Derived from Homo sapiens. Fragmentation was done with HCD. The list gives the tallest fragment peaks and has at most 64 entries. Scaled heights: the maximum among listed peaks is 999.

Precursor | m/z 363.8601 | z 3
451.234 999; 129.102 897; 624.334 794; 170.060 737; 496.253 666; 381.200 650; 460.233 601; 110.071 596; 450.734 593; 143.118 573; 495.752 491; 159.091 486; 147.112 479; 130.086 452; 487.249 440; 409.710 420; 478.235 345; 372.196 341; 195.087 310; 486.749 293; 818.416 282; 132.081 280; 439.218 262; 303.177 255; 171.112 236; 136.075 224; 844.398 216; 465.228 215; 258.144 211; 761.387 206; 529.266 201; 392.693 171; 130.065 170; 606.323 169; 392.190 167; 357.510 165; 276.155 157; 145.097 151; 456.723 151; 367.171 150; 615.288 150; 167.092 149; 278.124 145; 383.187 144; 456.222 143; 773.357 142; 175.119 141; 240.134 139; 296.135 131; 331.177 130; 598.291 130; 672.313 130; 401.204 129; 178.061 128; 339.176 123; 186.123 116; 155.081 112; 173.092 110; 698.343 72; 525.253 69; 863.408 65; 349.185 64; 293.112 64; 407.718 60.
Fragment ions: 129.102: y_1-H2O | 624.334: y_5 | 381.200: y_6^2+ | 460.233: y_8^2+ | 110.071: imm H | 143.118: a_2 | 495.752: y_9^2+ | 147.112: y_1 | 130.086: y_1-NH3 | 409.710: y_7^2+ | 372.196: y_6-H2O^2+ | 195.087: int GH | 486.749: y_9-H2O^2+ | 818.416: y_7 | 439.218: y_3 | 171.112: b_2 | 136.075: imm Y | 258.144: y_2-H2O | 761.387: y_6 | 606.323: y_5-H2O | 276.155: y_2 | 145.097: int AT-CO | 367.171: int ATGH | 167.092: int GH-CO | 278.124: int TGH-H2O | 296.135: int TGH | 186.123: int GK | 155.081: int AT-H2O | 173.092: int AT | 349.185: int GKY | 293.112: int YE
Rank 1: VATGHGKYEK
Reliability: almost certain, 99%
Formula: C48H76N14O15; Calculated mass: 1088.5615 Da; Cleavages seen: 8 of 9; Taxon: Homo sapiens; Precursor neutral mass: 1088.558 Da